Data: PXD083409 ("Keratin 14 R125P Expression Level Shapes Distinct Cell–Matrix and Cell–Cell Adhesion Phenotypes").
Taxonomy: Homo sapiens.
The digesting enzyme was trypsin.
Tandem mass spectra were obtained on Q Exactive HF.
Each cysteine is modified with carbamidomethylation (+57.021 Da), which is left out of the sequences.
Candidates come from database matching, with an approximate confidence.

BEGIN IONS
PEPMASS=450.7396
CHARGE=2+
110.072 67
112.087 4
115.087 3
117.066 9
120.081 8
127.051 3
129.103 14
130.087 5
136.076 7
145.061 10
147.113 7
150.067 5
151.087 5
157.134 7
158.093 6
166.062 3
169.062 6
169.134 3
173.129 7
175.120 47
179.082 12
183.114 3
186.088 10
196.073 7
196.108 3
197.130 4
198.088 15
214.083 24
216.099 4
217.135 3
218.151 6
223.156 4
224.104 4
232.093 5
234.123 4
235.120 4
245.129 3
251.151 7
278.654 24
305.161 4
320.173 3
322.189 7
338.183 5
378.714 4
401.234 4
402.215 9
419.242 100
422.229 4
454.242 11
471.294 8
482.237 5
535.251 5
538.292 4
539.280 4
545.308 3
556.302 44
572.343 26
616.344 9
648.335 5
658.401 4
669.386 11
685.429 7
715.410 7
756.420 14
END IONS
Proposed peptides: {"GSSLHPFR": "secure, 99%"}
Theoretical neutral mass: 899.4613 Da
Matched intensity: 68%
Bonds covered: 7 of 7
Source protein: Extracellular sulfatase Sulf-2 (SULF2, Q8IWU5)
Protein positions: 679-686
Taxon: Homo sapiens
Measured neutral mass: 899.465 Da
Order not fixed by the main ion series: none
Fragment matches: 175.120 = y1 +R, 322.189 = y2 +F, 419.242 = y3 +P, 556.302 = y4 +H, 278.654 = y4++, 669.386 = y5 +L, 756.420 = y6 +S, 378.714 = y6++, 422.229 = y7++ +S, 145.061 = b2 +GS, 232.093 = b3 +S, 482.237 = b5 +LH, 158.093 = y1-NH3, 305.161 = y2-NH3, 401.234 = y3-H2O, 402.215 = y3-NH3, 538.292 = y4-H2O, 539.280 = y4-NH3, 127.051 = b2-H2O, 214.083 = b3-H2O, 117.066 = a2, 454.242 = a5, 217.135 = internal PF-CO, 223.156 = internal LH-CO, 235.120 = internal HP, 245.129 = internal PF, 251.151 = internal LH, 320.173 = internal SLH-H2O, 338.183 = internal SLH, 110.072 = imm H, 112.087 = imm R-NH3, 120.081 = imm F